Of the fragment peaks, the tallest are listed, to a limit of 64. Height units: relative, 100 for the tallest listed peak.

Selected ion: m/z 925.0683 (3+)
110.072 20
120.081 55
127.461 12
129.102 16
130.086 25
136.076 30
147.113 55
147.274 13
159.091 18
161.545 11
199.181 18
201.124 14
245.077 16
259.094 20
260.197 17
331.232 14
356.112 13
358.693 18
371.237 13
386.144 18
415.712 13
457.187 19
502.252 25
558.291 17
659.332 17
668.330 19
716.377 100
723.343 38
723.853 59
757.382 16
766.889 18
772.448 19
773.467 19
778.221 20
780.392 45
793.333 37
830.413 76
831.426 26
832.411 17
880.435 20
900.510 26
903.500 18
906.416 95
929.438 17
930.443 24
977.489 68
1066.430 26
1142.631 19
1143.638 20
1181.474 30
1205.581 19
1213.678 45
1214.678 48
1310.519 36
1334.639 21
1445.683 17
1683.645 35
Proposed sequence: C(+39.99)LEGHGGVLC(+57.02)DEEEDLFNPC(+57.02)QAIK
Conf.: likely, 70%
Other contenders: nothing close
Matched peaks: 110.07 (imm H); 120.08 (imm F); 129.10 (y1-H2O); 130.09 (y1-NH3); 147.11 (y1); 245.08 (int(DE)); 259.09 (int(EE)); 260.20 (y2); 331.23 (y3); 358.69 (y6²⁺); 386.14 (b3); 415.71 (y7²⁺); 457.19 (int(PC(+57.02)QA)); 716.38 (y6); 723.34 (y12-H2O²⁺); 793.33 (b8); 830.41 (y7); 906.42 (b9); 977.49 (y8); 1066.43 (b10); 1181.47 (b11); 1205.58 (y10); 1310.52 (b12); 1334.64 (y11); 1445.68 (y12-H2O); 1683.65 (b15)

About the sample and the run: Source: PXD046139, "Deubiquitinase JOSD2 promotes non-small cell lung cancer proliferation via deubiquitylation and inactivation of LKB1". Species of origin: Homo sapiens. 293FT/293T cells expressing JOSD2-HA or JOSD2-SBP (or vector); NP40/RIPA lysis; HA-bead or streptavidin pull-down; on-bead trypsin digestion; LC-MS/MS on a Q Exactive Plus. Recorded for this sample: material: cell lysate affinity pull-down. Proteins were subjected to digestion with trypsin. For these measurements the instrument was Q Exactive Plus and fragmentation was done by HCD.